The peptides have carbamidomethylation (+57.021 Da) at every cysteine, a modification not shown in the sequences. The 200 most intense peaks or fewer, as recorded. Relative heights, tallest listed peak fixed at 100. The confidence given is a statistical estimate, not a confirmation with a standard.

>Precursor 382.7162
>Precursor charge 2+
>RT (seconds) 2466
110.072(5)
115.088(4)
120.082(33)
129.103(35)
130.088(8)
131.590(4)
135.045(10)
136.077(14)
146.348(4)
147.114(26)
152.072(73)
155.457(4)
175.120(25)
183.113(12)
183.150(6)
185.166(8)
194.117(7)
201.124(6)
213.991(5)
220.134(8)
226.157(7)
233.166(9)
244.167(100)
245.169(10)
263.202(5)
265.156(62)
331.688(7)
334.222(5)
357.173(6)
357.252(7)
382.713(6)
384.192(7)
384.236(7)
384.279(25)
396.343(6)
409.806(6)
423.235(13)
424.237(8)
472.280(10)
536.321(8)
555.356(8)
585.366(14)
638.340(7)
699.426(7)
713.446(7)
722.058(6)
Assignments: {"147.114": "y1 +K", "244.167": "y2 +P", "357.252": "y3 +I", "472.280": "y4 +D", "585.366": "y5 +L", "129.103": "y1-H2O", "130.088": "y1-NH3", "226.157": "y2-H2O", "110.072": "imm. H", "245.169": "y2 isotope"}
Putative peptide: [Acetyl]-HLDIPK
Probability: 0.90
Formula: C35H57N9O10; Precursor error: -6.5 ppm; Matched intensity: 34%; Order taken from the database: none

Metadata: Species: Homo sapiens. Fragmentation technique: HCD.